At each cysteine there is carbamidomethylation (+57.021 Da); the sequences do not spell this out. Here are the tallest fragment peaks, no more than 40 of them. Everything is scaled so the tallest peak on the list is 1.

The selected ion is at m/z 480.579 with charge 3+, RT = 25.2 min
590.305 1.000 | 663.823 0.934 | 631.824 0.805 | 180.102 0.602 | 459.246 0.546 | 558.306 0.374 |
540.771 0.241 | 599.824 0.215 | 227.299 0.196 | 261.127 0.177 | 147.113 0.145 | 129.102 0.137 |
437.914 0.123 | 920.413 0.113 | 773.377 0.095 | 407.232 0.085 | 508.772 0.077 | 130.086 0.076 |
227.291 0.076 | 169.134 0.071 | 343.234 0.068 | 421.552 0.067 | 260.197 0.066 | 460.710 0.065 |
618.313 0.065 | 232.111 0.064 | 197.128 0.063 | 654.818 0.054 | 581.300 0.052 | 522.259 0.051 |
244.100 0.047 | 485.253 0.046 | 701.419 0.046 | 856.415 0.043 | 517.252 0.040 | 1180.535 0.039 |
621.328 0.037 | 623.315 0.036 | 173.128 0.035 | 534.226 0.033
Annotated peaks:
129.102 → y1-H2O
130.086 → y1-NH3
147.113 → y1
197.128 → b2-CH4SO
260.197 → y2
261.127 → b2
343.234 → y3-CH4SO
407.232 → y3
459.246 → parent-CH4SO 3+
508.772 → y9-CH4SO 2+
517.252 → b9 2+
522.259 → y4
540.771 → y9 2+
558.306 → y10-CH4SO 2+
581.300 → y10-H2O 2+
590.305 → y10 2+
621.328 → y5
631.824 → y11-CH4SO 2+
654.818 → y11-H2O 2+
663.823 → y11 2+
1180.535 → b10
Putative peptide: IM[Oxidation]VSRSEVDM[Oxidation]LK, 99%
Elemental formula: C59H106N16O21S2
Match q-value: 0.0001
Order not fixed by the main ion series: S4-E7

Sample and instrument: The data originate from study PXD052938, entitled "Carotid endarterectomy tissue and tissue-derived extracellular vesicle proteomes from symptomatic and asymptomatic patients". Sample organism: Homo sapiens. The digestion used trypsin. Instrument: Orbitrap Exploris 480 (fragmentation by HCD).